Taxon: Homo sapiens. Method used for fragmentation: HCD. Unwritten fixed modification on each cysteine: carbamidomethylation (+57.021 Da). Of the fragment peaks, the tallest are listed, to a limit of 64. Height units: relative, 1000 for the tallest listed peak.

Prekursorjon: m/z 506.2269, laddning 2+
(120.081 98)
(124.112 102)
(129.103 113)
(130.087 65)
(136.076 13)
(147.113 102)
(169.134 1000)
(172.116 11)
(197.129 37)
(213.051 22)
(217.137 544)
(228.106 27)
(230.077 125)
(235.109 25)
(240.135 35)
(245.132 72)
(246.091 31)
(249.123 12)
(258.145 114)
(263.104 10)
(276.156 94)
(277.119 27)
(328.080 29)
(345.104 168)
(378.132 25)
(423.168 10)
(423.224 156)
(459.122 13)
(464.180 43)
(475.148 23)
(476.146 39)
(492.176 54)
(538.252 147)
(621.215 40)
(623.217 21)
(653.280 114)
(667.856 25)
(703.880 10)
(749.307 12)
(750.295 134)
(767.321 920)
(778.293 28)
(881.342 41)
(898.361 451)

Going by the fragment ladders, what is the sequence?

Precursor m/z 506.2269 at 2+ works out to 1010.439 Da neutral mass.

y ions, from the C-terminus, starting at water plus a proton (19.018):
y1 147.113: +128.095 = K
y2 276.156: +129.043 = E
y3 423.224: +147.068 = F
y4 538.252: +115.028 = D
y5 653.280: +115.028 = D
y6 767.321: +114.041 = N
y7 898.361: +131.040 = M
Taking the last y ion from MH+ leaves 113.09 = L/I

The peptide comes out as LMNDDFEK, calculated mass 1010.438 Da. Note that the steps do not separate L from I.

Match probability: 0.99
Explained peaks:
147.11 → y1
276.16 → y2
423.22 → y3
538.25 → y4
653.28 → y5
767.32 → y6
898.36 → y7
245.13 → b2
129.10 → y1-18
130.09 → y1-17
258.15 → y2-18
749.31 → y6-18
750.30 → y6-17
881.34 → y7-17
217.14 → a2
230.08 → ND internal
235.11 → DF-28 internal
246.09 → MN internal
249.12 → FE-28 internal
263.10 → DF internal
277.12 → FE internal
345.10 → NDD internal
378.13 → DDF internal
476.15 → MNDD internal
492.18 → NDDF internal
120.08 → immonium F